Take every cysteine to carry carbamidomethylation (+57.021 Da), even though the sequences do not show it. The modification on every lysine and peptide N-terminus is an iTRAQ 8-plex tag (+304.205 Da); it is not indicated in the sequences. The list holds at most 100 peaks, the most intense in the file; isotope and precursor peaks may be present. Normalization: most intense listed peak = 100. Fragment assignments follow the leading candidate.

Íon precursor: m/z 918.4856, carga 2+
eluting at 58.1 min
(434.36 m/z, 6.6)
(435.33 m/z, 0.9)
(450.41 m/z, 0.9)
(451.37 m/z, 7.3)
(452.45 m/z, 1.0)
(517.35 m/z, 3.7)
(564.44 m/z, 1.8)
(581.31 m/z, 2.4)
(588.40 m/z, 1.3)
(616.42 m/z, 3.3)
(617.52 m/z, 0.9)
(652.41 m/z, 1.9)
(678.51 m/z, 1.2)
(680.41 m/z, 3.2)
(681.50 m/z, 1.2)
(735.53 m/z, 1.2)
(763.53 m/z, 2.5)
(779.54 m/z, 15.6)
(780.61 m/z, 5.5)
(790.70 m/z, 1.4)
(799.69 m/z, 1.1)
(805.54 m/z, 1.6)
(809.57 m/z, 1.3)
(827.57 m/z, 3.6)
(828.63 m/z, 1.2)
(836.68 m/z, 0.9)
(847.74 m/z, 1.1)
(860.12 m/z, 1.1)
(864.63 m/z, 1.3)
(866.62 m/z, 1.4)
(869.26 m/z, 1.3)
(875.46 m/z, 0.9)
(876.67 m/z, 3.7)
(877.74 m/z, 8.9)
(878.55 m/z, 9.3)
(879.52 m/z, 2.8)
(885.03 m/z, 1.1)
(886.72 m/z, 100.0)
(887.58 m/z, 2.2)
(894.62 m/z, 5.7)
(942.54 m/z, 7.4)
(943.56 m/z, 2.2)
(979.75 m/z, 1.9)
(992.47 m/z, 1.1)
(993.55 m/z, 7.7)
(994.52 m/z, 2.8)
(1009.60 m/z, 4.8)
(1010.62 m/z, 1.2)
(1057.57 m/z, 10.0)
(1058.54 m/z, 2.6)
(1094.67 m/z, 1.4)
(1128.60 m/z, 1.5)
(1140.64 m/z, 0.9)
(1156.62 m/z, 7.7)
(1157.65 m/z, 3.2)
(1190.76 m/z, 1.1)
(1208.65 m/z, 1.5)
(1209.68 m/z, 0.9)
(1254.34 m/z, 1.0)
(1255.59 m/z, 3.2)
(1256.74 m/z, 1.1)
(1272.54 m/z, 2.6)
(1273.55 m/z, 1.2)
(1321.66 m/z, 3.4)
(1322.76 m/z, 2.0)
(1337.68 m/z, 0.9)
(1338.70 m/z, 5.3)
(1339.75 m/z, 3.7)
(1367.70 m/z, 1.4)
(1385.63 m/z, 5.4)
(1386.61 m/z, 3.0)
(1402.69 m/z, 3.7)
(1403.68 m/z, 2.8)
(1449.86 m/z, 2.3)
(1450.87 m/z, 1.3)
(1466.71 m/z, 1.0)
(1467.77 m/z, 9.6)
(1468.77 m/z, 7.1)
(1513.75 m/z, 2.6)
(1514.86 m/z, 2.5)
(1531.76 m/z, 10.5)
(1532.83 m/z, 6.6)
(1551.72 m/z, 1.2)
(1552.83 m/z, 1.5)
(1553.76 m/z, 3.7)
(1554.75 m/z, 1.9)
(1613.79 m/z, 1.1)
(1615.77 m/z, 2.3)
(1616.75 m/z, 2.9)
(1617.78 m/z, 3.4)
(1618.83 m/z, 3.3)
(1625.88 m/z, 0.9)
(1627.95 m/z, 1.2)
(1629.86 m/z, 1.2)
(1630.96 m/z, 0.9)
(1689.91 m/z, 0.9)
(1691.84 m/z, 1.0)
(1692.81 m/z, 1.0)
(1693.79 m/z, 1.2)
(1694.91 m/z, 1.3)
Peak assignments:
ion	m/z
y(1)	451.37
y(1) 13C	452.45
b(2)	581.31
b(3)	680.41
b(3) 13C	681.50
y(4)	779.54
y(4) 13C	780.61
b(4)	827.57
b(4) 13C	828.63
y(5)-H2O	876.67
y(5)	894.62
b(5)	942.54
b(5) 13C	943.56
y(6)	1009.60
y(6) 13C	1010.62
b(6)	1057.57
b(6) 13C	1058.54
y(7)	1156.62
y(7) 13C	1157.65
b(8)-NH3	1255.59
b(8)-NH3 13C	1256.74
b(8)	1272.54
b(8) 13C	1273.55
b(9)	1385.63
b(9) 13C	1386.61
y(9)	1402.69
y(9) 13C	1403.68
Top hit: EM[Oxidation]VFDDTNLK
How sure: 99%
Mods: oxidation on M2; Chemical formula: C66[13C]14H130N18[15N]2O26S; Precursor mass error: -1.6 ppm; Backbone bonds with an ion: 8 of 9; Protein: Tyrosine-protein phosphatase non-receptor type 1 (Ptpn1, P20417); Location: 132-141; Order not fixed by the main ion series: T7-N8

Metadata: The analysed material came from Rattus rattus. Sample conditions: material: INS-1E insulinoma cells; strain: INS-1E. Protease for the digest: trypsin. The fragmentation method was CID, and the measurements were made on LTQ Orbitrap Velos. Fragment m/z values are accurate only to about 0.5.